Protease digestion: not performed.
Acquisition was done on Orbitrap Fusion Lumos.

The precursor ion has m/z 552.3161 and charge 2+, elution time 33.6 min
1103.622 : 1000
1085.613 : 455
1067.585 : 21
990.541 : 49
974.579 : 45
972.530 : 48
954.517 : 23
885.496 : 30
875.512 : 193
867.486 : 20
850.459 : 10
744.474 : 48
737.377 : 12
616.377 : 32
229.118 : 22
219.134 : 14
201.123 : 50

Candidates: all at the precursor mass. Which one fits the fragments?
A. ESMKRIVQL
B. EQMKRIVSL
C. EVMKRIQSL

C - EVMKRIQSL. b and y ion matches: 2 for A, 4 for B and 8 for C.

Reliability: 99%
Ions assigned: 219.13 is y2, 616.38 is y5, 744.47 is y6, 875.51 is y7, 974.58 is y8, 229.12 is b2, 885.50 is b7, 972.53 is b8, 867.49 is b7-H2O, 954.52 is b8-H2O, 201.12 is a2, 1103.62 is parent